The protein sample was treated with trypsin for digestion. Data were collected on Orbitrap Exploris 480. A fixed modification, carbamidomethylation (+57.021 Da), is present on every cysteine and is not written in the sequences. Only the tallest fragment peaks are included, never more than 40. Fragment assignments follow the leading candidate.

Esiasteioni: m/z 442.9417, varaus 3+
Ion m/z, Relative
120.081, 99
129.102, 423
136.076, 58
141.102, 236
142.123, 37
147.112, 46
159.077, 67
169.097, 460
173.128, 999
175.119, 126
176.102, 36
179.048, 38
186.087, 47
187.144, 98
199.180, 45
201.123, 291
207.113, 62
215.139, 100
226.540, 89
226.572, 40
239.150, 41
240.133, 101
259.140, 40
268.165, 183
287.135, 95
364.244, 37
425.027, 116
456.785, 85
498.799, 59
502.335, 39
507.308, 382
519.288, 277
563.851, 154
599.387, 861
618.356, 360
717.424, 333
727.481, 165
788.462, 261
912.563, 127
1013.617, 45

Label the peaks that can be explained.
y1 +R 175.119, y4 +LIT 502.335, y5 +P 599.387, y6 +K 727.481, y6^2 364.244, y8 +GQ 912.563, y8^2 456.785, y9 +T 1013.617, y9^2 507.308, y10^2 +I 563.851, b2 +SL 201.123, y2-17 259.140, y9-17^2 498.799, a2 173.128, internal TG 159.077, internal GQ 186.087, internal IT-28 187.144, internal IT 215.139, internal TGQ 287.135

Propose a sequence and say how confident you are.
* SLITGQKPLITR (99%)

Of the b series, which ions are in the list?
b2.